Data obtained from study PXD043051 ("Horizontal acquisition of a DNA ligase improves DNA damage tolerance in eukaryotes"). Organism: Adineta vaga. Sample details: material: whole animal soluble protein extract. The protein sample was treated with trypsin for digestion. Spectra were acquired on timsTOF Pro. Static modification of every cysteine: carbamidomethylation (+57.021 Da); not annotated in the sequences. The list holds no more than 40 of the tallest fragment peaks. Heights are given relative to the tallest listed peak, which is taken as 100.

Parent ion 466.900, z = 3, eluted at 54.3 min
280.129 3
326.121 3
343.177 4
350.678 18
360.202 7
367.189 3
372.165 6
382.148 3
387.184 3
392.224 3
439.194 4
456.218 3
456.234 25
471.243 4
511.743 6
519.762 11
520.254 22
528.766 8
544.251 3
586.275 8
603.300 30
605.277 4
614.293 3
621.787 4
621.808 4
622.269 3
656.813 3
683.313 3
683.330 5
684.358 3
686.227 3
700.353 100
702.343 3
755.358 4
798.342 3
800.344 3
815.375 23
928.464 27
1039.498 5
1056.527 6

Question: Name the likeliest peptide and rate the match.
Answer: VGWQIDPFGHSR
Confidence: 99%

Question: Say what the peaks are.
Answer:
456.234  y4
603.300  y5
700.353  y6
350.678  y6 2+
815.375  y7
928.464  y8
1056.527  y9
528.766  y9 2+
621.808  y10 2+
343.177  b3
471.243  b4
586.275  y5-NH3
683.330  y6-NH3
798.342  y7-NH3
456.218  y8-NH3 2+
1039.498  y9-NH3
519.762  y9-H2O 2+
520.254  y9-NH3 2+
372.165  int. GWQ

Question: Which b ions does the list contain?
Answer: b3 and b4.